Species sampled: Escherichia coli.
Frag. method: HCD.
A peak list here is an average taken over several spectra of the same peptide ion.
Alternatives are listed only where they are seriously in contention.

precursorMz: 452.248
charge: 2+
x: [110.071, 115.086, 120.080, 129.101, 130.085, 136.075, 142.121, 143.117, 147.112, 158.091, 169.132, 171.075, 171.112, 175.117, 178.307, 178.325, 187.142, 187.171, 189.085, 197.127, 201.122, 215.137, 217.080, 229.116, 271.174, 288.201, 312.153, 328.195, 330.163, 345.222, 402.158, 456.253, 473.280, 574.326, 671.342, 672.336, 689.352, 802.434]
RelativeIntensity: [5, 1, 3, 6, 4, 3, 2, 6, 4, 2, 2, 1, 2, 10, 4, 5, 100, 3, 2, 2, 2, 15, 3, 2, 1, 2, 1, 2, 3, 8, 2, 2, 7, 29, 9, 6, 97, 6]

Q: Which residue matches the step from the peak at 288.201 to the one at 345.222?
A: The residue matching the gap of 57.021 is glycine (G), residue mass 57.021.

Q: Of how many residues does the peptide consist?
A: Peptide length = 8 residues.

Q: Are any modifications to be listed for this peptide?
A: No.

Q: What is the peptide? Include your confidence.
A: TLDTQGLR - 0.99

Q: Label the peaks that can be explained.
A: 143.117 (internal-GL-CO), 158.091 (y1-NH3), 171.112 (internal-GL), 175.117 (y1), 187.142 (a2), 189.085 (internal-DT-CO), 197.127 (b2-H2O), 201.122 (internal-LD-CO), 215.137 (b2), 217.080 (internal-DT), 229.116 (internal-LD), 271.174 (y2-NH3), 288.201 (y2), 312.153 (b3-H2O), 328.195 (y3-NH3), 330.163 (b3), 345.222 (y3), 402.158 (internal-DTQG), 456.253 (y4-NH3), 473.280 (y4), 574.326 (y5), 671.342 (y6-H2O), 672.336 (y6-H2O iso1), 689.352 (y6), 802.434 (y7)

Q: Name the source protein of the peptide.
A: 4-deoxy-L-threo-5-hexosulose-uronate ketol-isomerase (kduI, Q46938), residues 14 to 21.